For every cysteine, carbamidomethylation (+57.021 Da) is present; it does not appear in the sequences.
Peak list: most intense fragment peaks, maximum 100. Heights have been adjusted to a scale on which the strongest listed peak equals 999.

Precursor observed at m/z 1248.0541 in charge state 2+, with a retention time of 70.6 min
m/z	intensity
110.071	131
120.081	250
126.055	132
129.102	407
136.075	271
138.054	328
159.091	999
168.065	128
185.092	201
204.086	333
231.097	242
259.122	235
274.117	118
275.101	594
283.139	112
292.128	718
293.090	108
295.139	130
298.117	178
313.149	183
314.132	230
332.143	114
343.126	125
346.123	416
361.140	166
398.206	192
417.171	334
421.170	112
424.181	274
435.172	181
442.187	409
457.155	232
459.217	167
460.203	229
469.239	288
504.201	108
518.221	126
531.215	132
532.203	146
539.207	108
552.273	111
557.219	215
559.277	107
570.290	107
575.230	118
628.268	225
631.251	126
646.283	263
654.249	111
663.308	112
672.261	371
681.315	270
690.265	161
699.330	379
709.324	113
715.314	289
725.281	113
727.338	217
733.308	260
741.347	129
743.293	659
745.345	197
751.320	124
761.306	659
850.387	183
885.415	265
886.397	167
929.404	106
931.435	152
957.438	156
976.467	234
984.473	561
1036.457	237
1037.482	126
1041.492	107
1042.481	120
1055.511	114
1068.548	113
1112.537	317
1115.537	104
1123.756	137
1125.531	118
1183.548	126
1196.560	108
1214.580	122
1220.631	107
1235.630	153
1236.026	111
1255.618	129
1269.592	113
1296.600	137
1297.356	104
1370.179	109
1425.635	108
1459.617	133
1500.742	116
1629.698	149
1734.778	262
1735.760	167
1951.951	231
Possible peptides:
#1 TEDWSAAPTAQATEWVGATTEWS (90%)
Chemical formula: C110H155N27O40
Monoisotopic mass: 2494.0925 Da
Bond coverage: 10 of 22
Organism: Mus musculus
Annotation: 159.091 [immonium W], 292.128 [y2], 743.293 [b7-H2O], 761.306 [b7], 346.123 [b3], 672.261 [b6-H2O], 417.171 [TEW internal], 469.239 [PTAQA internal], 1734.778 [y16], 733.308 [y7-H2O], 231.097 [b2], 1036.457 [y9], 314.132 [TTE-H2O internal], 850.387 [y8], 690.265 [b6], 532.203 [b4], 1459.617 [b14], 518.221 [TTEW internal], 751.320 [y7], 274.117 [y2-H2O], 332.143 [TTE internal], 421.170 [y3], 504.201 [y4-H2O]

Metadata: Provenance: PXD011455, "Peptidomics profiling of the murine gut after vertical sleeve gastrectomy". Source species: Mus musculus. Conditions of this sample: extract: 80% acetonitrile supernatant, HLB solid phase extraction, reduced and alkylated peptides. Protease digestion: not performed. What were the spectra measured on? Q Exactive.